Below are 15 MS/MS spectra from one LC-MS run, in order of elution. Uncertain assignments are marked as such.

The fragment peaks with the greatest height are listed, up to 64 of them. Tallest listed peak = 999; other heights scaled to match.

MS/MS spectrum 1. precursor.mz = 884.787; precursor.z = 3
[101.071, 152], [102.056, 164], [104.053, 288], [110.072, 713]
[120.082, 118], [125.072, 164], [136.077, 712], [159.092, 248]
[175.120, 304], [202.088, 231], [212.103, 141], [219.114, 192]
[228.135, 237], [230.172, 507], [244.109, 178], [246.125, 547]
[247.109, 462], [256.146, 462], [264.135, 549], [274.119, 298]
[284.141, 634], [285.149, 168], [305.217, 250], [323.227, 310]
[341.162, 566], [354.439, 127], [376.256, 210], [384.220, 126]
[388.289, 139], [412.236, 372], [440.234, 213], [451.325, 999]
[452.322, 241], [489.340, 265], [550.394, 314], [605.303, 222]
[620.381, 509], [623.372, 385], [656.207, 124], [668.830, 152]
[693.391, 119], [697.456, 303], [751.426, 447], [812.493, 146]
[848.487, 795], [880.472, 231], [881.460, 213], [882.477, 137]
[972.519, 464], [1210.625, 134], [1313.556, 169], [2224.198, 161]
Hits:
* [TMTpro]-ALMMESGTTMVGYQPQGDK[TMTpro], 0.90
Interpreted peaks:
101.07	immonium Q
102.06	immonium E
104.05	immonium M
136.08	immonium Y
305.22	intact tag
376.26	b1
451.33	y1
489.34	b2
620.38	b3
623.37	y3
751.43	b4
848.49	y5
880.47	b5

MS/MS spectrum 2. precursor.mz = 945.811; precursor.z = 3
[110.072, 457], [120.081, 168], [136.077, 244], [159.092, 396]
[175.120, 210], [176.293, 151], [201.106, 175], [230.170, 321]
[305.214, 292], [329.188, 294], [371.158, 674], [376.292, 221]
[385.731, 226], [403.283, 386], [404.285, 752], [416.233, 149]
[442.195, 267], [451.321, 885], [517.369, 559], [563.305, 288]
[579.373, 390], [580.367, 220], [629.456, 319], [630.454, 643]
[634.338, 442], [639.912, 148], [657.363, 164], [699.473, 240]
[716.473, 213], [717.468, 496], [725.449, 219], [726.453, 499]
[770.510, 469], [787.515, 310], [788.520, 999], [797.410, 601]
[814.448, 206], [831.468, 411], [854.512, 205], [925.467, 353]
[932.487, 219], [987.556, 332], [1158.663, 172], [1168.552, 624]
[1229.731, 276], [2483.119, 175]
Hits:
* [TMTpro]-EEAYQQDWSQNNALQFQK[TMTpro], 0.90
Interpreted peaks:
120.08	immonium F
136.08	immonium Y
159.09	immonium W
305.21	intact tag
451.32	y1
563.31	b2
634.34	b3
726.45	y3
797.41	b4
854.51	y4
925.47	b5
1168.55	b7

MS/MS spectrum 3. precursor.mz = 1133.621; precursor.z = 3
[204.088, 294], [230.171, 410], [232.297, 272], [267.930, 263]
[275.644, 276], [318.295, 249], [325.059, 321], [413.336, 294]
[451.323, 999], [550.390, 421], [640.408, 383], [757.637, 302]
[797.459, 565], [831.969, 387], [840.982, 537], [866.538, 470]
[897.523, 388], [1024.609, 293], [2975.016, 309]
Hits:
* [TMTpro]-LK[TMTpro]DLNSQADSLMTSSAFDTSQVK[TMTpro], 0.90
Interpreted peaks:
451.32	y1
550.39	y2
640.41	b6^2+
797.46	b9^2+
831.97	b10-H2O^2+
840.98	b10^2+
866.54	y5
897.52	b11^2+

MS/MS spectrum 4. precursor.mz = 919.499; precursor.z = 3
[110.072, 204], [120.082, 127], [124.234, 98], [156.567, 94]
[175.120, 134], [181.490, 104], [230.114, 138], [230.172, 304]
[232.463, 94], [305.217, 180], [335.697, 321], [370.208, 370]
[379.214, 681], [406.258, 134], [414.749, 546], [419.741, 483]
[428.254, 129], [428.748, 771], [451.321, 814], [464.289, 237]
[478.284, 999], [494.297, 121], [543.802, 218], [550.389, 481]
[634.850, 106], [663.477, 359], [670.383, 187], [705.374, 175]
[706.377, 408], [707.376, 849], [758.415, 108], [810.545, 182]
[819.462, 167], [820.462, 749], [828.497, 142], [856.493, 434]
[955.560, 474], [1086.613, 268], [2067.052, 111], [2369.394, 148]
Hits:
* [TMTpro]-LHDSVVMVTQESDNSFLVK[TMTpro], 0.99
Interpreted peaks:
110.07	immonium H
120.08	immonium F
230.11	TQ internal
305.22	intact tag
335.70	b3^2+
370.21	b4-H2O^2+
379.21	b4^2+
419.74	b5-H2O^2+
428.75	b5^2+
451.32	y1
478.28	b6^2+
543.80	b7^2+
550.39	y2
634.85	b9-H2O^2+
663.48	y3
670.38	b3
810.55	y4
828.50	a5
856.49	b5
955.56	b6
1086.61	b7

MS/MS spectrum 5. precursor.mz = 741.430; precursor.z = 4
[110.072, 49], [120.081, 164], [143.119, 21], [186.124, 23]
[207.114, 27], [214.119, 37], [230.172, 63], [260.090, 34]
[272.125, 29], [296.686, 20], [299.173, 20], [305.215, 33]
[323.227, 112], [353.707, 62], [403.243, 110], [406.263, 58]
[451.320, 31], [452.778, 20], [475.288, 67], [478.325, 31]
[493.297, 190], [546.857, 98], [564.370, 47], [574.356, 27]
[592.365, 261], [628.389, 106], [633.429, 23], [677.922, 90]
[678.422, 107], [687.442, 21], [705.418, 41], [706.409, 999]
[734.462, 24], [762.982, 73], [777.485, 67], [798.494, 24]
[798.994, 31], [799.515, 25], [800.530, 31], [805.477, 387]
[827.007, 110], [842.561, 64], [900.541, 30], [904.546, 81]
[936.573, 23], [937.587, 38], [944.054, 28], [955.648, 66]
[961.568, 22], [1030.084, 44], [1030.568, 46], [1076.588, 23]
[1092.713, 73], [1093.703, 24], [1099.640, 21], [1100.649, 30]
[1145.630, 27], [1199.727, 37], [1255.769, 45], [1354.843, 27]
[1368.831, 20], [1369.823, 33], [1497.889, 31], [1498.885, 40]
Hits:
* [TMTpro]-SSINVFSFQK[TMTpro]NQYRGFK[TMTpro], 0.90
Interpreted peaks:
120.08	immonium F
186.12	NV-CO internal
214.12	NV internal
305.22	intact tag
406.26	y4^2+
451.32	y1
564.37	a3
574.36	b3-H2O
592.37	b3
706.41	b4
777.49	a5
805.48	b5
1076.59	b13^2+
1145.63	b14-H2O^2+

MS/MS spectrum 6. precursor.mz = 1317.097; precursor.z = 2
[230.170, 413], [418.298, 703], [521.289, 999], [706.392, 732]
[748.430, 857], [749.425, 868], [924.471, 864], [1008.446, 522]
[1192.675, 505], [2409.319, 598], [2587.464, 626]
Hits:
* [TMTpro]-LMDDNDSENNQESMPSLSFR, 0.60
Interpreted peaks:
418.30	b1
706.39	y6
924.47	y8
1008.45	b6

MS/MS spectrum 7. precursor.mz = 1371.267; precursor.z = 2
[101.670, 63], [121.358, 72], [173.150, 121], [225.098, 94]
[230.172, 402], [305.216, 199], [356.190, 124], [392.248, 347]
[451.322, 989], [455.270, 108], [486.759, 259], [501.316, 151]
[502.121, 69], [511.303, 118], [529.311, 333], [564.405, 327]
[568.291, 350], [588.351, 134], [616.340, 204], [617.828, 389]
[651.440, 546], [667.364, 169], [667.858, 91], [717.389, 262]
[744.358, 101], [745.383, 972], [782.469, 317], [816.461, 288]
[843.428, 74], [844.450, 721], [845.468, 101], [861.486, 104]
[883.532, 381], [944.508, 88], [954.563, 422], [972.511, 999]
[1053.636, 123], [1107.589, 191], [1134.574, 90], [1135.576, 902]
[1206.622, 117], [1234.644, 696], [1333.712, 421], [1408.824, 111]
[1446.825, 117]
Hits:
* [TMTpro]-SHSEVQYVVLQNVATMSIK[TMTpro], 0.99
Interpreted peaks:
225.10	HS internal
305.22	intact tag
392.25	b1
451.32	y1
501.32	a2
511.30	b2-H2O
529.31	b2
564.41	y2
588.35	a3
616.34	b3
651.44	y3
667.36	b9^2+
717.39	a4
745.38	b4
816.46	a5
844.45	b5
883.53	y5
954.56	y6
972.51	b6
1053.64	y7
1135.58	b7
1234.64	b8
1333.71	b9
1408.82	y10

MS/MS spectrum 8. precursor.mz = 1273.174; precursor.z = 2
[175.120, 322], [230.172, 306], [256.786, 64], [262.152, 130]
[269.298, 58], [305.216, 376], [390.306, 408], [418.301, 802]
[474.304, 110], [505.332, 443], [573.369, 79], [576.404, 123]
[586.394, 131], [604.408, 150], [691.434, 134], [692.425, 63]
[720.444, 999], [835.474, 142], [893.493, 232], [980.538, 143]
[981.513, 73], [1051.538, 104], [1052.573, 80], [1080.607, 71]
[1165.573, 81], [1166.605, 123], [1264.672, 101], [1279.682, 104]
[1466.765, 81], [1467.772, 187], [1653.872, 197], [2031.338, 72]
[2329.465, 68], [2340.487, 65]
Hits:
* [TMTpro]-ISVSSDSVSTLNSEDFVLVSR, 0.99
Interpreted peaks:
175.12	y1
262.15	y2
305.22	intact tag
390.31	a1
418.30	b1
474.30	y4
505.33	b2
573.37	y5
576.40	a3
586.39	b3-H2O
604.41	b3
691.43	b4
720.44	y6
835.47	y7
893.49	b6
980.54	b7
1051.54	y9
1165.57	y10
1166.61	b9
1264.67	p-NH3^2+
1466.77	y13

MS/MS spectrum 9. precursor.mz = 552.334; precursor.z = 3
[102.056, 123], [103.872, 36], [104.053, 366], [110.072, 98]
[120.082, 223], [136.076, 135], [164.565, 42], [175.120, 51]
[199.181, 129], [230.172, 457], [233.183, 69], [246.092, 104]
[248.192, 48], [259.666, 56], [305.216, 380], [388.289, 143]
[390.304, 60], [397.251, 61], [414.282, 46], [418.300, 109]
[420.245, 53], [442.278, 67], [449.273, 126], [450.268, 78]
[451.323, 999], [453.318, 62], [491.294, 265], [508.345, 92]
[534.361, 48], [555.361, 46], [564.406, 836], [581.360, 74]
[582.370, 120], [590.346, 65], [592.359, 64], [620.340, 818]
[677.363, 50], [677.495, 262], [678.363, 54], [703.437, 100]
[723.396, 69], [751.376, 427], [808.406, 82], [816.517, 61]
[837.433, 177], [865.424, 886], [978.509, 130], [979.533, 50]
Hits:
* [TMTpro]-WEMNILIK[TMTpro], 0.99
Interpreted peaks:
102.06	immonium E
104.05	immonium M
246.09	MN internal
305.22	intact tag
451.32	y1
491.29	b1
564.41	y2
620.34	b2
677.50	y3
751.38	b3
837.43	a4
865.42	b4
978.51	b5

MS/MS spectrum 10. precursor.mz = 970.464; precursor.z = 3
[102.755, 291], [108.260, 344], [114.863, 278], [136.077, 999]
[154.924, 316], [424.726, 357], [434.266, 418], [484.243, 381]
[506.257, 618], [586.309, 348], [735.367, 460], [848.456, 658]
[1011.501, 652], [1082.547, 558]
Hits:
* [TMTpro]-DNSNLYMVMEYVPGGEM[Oxidation]FSHLR, 0.25
* [TMTpro]-DNSNLYMVM[Oxidation]EYVPGGEMFSHLR, 0.25
* [TMTpro]-DNSNLYM[Oxidation]VMEYVPGGEMFSHLR, 0.10
Localization is not certain.
Interpreted peaks, assuming the first:
136.08	immonium Y
735.37	b4
848.46	b5
1011.50	b6

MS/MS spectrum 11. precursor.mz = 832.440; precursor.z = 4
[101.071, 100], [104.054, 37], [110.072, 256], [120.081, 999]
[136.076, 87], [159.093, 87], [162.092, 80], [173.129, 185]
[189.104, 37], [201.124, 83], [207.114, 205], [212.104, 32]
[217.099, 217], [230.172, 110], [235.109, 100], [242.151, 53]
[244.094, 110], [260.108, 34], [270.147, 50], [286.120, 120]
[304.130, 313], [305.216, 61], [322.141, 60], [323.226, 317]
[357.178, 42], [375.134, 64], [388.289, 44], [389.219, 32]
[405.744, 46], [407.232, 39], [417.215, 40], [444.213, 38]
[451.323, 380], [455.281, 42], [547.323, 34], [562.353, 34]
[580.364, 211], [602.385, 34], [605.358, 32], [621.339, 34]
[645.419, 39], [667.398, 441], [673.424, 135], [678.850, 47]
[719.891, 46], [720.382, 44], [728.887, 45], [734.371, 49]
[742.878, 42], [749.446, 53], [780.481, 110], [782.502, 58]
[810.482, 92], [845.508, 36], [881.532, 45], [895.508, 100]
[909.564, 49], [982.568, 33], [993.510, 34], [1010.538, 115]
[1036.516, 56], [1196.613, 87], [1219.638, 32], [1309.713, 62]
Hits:
* [TMTpro]-FSSLQDMQTAPSLAHVLWDDLSEK[TMTpro], 0.90
Interpreted peaks:
101.07	immonium Q
104.05	immonium M
110.07	immonium H
120.08	immonium F
159.09	immonium W
173.13	SL-CO internal
201.12	SL internal
242.15	LQ internal
244.09	QD internal
260.11	MQ internal
270.15	TAP internal
305.22	intact tag
357.18	LQD internal
375.13	QDM internal
444.21	SLQD internal
451.32	y1
562.35	y2-H2O
580.36	y2
667.40	y3
780.48	y4
895.51	y5
993.51	y6-NH3
1010.54	y6
1196.61	y7
1309.71	y8

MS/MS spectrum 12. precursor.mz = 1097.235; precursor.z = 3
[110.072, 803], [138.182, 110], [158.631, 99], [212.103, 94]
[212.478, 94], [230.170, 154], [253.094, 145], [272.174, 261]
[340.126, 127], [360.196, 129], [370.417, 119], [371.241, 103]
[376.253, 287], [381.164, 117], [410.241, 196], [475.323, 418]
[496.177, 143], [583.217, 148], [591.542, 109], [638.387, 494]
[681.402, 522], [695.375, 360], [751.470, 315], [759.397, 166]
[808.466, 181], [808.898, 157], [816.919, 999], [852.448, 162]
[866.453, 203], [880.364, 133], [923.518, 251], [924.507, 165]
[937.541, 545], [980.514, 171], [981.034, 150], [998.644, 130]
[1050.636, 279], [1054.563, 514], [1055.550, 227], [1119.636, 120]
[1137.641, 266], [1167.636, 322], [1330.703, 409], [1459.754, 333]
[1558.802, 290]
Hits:
* [TMTpro]-AVYLGELSHDQDVVEYIMNQPNVVPR, 0.99
Interpreted peaks:
110.07	immonium H
212.10	PN internal
253.09	HD internal
272.17	y2
340.13	SHD internal
371.24	y3
376.25	b1
410.24	PNVV internal
475.32	b2
638.39	b3
681.40	y6
695.38	b10^2+
751.47	b4
759.40	b11^2+
816.92	b12^2+
866.45	b13^2+
923.52	y8
937.54	b6
980.51	b15^2+
1050.64	b7
1054.56	y9
1119.64	b8-H2O
1137.64	b8
1167.64	y10
1330.70	y11
1459.75	y12
1558.80	y13

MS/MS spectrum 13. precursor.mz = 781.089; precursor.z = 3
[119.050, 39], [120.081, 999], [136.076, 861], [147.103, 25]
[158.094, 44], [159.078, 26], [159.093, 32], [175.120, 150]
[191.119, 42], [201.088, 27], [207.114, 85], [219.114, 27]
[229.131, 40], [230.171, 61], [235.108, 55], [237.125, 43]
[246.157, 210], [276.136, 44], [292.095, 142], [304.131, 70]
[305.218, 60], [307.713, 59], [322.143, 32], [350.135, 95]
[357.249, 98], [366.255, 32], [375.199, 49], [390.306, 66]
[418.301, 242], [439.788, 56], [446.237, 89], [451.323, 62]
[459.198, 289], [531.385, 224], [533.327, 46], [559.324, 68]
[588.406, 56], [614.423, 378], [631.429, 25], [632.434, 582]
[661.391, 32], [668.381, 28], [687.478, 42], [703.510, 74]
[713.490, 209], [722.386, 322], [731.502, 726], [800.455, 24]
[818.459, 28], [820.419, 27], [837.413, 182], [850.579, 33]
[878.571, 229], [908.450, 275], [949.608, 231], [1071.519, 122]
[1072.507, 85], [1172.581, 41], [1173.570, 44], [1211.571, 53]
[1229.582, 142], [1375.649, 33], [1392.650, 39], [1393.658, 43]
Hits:
* [TMTpro]-LLTVFAYGTYADYLAEAR, 0.99
Interpreted peaks:
120.08	immonium F
136.08	immonium Y
158.09	y1-NH3
159.08	GT internal
175.12	y1
191.12	FA-CO internal
201.09	AE internal
207.11	AY-CO internal
219.11	FA internal
229.13	y2-NH3
235.11	AY internal
246.16	y2
304.13	YGT-H2O internal
305.22	intact tag
322.14	YGT internal
350.14	YAD internal
375.20	y3
390.31	a1
418.30	b1
446.24	y4
531.39	b2
559.32	y5
614.42	b3-H2O
632.43	b3
703.51	a4
713.49	b4-H2O
722.39	y6
731.50	b4
837.41	y7
850.58	a5
878.57	b5
908.45	y8
949.61	b6
1071.52	y9
1211.57	y11-H2O
1229.58	y11
1392.65	y12
1393.66	y12 isotope

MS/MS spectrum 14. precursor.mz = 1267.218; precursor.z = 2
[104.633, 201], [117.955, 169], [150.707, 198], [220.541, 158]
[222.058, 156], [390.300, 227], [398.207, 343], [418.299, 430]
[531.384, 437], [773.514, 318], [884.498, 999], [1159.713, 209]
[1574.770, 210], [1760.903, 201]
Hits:
* [TMTpro]-LLLEVSYEAIVDGGINPASLR, 0.60
Interpreted peaks:
390.30	a1
418.30	b1
531.38	b2
773.51	b4
884.50	y9

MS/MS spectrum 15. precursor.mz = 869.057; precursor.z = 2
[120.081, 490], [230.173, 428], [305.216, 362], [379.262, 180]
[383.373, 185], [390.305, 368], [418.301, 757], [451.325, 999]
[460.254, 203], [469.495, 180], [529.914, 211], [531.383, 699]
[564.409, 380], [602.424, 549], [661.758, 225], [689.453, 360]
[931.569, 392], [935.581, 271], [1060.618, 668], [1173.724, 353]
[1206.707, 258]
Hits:
* [TMTpro]-LLASLEELIK[TMTpro], 0.99
Interpreted peaks:
305.22	intact tag
390.31	a1
418.30	b1
451.33	y1
531.38	b2
564.41	y2
602.42	b3
689.45	b4
931.57	b6
935.58	y5
1060.62	b7
1173.72	b8
1206.71	y8

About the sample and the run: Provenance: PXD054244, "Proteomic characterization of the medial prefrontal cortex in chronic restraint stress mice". Source species: Mus musculus. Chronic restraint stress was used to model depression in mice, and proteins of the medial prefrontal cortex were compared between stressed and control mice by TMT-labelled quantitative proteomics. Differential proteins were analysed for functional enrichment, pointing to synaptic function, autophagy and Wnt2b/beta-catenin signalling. The digestion used trypsin. Measurements were performed with Orbitrap Fusion Lumos as the instrument.